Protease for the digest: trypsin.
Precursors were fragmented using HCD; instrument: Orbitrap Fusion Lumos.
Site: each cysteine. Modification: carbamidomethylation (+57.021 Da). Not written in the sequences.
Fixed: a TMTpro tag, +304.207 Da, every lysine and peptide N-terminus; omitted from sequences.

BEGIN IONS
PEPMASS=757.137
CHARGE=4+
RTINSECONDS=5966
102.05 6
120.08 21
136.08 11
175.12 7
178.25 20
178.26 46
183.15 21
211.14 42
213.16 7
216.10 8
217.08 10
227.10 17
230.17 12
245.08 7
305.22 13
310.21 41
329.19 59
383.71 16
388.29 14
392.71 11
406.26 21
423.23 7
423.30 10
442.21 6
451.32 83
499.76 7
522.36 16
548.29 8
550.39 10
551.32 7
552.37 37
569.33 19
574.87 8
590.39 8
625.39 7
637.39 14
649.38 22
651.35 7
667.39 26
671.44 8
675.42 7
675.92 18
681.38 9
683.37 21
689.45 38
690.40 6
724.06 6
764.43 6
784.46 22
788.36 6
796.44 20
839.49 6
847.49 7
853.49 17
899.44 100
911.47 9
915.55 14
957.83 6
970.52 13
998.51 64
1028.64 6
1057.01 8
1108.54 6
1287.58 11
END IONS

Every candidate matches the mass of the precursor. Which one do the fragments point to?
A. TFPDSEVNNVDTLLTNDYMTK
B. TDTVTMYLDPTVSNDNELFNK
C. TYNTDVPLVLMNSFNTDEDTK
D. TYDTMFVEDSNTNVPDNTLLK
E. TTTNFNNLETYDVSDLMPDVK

Best fit: C
Compare the matched b and y ions: 3 for A, 2 for B, 10 for C, 3 for D and 3 for E.

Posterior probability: 0.99
Annotated peaks: 899.44 b5, 451.32 y1, 998.51 b6, 211.14 internal PL, 310.21 internal VPL, 552.37 y2, 667.39 y3, 649.38 y3-H2O, 120.08 imm F, 683.37 b3, 406.26 b1, 183.15 internal PL-CO, 796.44 y4, 569.33 b2, 305.22 tag ion, 970.52 a6, 136.08 imm Y, 217.08 internal TD, 423.30 internal PLVL, 911.47 y5, 216.10 internal NT, 245.08 internal DE, 213.16 internal LV, 551.32 b2-H2O, 1108.54 y7-H2O, 102.05 imm E